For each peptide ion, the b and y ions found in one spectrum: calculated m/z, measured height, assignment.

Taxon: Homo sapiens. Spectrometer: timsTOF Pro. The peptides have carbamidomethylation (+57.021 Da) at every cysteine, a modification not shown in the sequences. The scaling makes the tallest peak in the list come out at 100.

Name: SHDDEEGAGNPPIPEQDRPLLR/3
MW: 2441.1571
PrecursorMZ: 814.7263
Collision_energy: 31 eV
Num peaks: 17
225.10 52 b2
327.72 69 y5++
449.27 30 y7++
455.15 21 b4
562.31 100 y9++
584.19 21 b5
654.44 46 y5
667.38 57 y11++
713.24 44 b6
715.91 81 y12++
841.30 32 b8
865.47 82 y16++
929.99 38 y17++
972.92 33 b18++
1012.36 32 b10
1109.54 17 y20++
1319.55 43 b13

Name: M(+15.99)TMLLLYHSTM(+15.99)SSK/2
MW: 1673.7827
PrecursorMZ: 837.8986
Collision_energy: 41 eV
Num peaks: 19
234.14 19 y2
249.09 38 b2
321.18 21 y3
380.13 100 b3
468.21 22 y4
493.21 76 b4
569.26 21 y5
606.30 43 b5
656.29 64 y6
719.38 32 b6
793.35 35 y7
882.45 14 b7
956.41 43 y8
1019.51 25 b8
1069.50 47 y9
1106.54 14 b9
1182.58 7 y10
1295.67 16 y11
1527.75 11 y13

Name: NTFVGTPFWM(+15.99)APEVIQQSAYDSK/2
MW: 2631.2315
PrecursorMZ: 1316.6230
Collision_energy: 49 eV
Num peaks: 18
234.14 100 y2
349.17 56 y3
363.17 43 b3
462.23 43 b4
512.24 43 y4
583.27 22 y5
620.30 64 b6
670.30 95 y6
798.36 47 y7
864.43 35 b8
926.42 23 y8
1039.51 21 y9
1050.50 41 b9
1197.54 10 b10
1268.58 41 b11
1364.67 32 y12
1365.63 20 b12
1435.71 21 y13

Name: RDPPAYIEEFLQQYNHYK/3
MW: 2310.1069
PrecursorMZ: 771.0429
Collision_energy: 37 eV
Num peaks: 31
269.14 49 b5++
272.14 16 b2
310.18 57 y2
350.67 85 b6++
407.22 94 b7++
447.24 45 y3
471.74 79 b8++
490.73 81 y7++
536.26 72 b9++
537.28 100 b5
547.27 80 y8++
561.28 57 y4
609.79 62 b10++
620.81 69 y9++
685.33 29 y10++
700.34 28 b6
724.34 59 y5
794.39 52 b13++
813.43 63 b7
852.40 53 y6
942.47 31 b8
980.46 41 y7
1020.50 64 y16++
1071.51 55 b9
1083.01 22 b17++
1093.54 7 y8
1218.58 35 b10
1240.61 7 y9
1331.66 16 b11
1369.65 18 y10
1498.70 33 y11

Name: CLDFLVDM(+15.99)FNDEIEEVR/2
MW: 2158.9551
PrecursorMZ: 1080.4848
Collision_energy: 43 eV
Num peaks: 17
274.12 56 b2
389.15 100 b3
403.23 29 y3
532.27 70 y4
536.22 67 b4
645.36 75 y5
649.30 100 b5
748.37 49 b6
774.40 77 y6
863.40 54 b7
889.43 30 y7
1003.47 13 y8
1010.43 30 b8
1150.54 49 y9
1297.57 14 y10
1412.60 63 y11
1511.67 15 y12

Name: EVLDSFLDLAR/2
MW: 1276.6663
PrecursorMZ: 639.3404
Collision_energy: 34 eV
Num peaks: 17
229.12 18 b2
246.16 9 y2
342.20 6 b3
359.24 48 y3
457.23 9 b4
474.27 52 y4
544.26 6 b5
587.35 100 y5
691.33 10 b6
734.42 50 y6
804.41 3 b7
821.45 86 y7
919.44 5 b8
936.48 93 y8
1032.52 7 b9
1049.56 55 y9
1148.63 3 y10